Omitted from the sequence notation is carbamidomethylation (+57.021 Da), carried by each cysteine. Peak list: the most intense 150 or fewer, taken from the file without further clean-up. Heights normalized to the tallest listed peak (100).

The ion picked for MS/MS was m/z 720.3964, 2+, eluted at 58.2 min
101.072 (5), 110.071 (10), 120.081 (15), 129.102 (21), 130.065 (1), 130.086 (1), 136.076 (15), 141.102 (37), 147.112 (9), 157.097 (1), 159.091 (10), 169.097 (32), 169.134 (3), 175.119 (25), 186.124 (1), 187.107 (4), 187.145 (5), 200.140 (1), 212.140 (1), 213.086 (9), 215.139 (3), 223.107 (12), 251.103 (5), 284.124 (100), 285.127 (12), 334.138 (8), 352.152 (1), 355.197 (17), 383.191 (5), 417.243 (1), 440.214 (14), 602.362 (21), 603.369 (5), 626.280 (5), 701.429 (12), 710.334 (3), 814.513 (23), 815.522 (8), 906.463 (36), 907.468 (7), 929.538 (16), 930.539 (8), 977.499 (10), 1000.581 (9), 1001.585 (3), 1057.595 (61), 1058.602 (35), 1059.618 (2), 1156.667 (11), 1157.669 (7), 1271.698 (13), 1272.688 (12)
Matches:
  (+26)-AADVGADLVGKIER - strong, 85%
Calculated monoisotopic mass: 1438.7780 Da; Intensity explained: 73%; Backbone bonds with an ion: 10 of 13; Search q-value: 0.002; Protein: Pyrophosphate-energized vacuolar membrane proton pump 1 (AVP1, P31414); Protein's organism: Arabidopsis thaliana; Measured neutral mass: 1438.778 Da; Order not fixed by the main ion series: A1-A2, G10-K11, I12-E13
Ions assigned: 175.119 (y1 +R), 417.243 (y3 +IE), 602.362 (y5 +GK), 701.429 (y6 +V), 814.513 (y7 +L), 929.538 (y8 +D), 1000.581 (y9 +A), 1057.595 (y10 +G), 1156.667 (y11 +V), 1271.698 (y12 +D), 169.097 (b2 +(+26)-AA), 284.124 (b3 +D), 383.191 (b4 +V), 440.214 (b5 +G), 626.280 (b7 +AD), 141.102 (a2), 355.197 (a4), 129.102 (internal VG-CO), 157.097 (internal VG), 186.124 (internal GK), 285.127 (b3+i), 603.369 (y5+i), 815.522 (y7+i), 930.539 (y8+i), 1001.585 (y9+i), 1058.602 (y10+i), 1157.669 (y11+i)

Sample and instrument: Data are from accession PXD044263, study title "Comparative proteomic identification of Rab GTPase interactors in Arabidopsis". The sample was taken from Arabidopsis thaliana. Sample conditions: strain: Col-0; material: roots; treatment: naphthyl acetic acid; dose: 5 µM; time: 3 days after treatment (17 days growth); medium: 0.3x Murashige and Skoog, 1% sucrose, liquid; extract: anti-GFP co-immunoprecipitation of crosslinked microsomes. The proteins underwent trypsin digestion. Spectra from Q Exactive.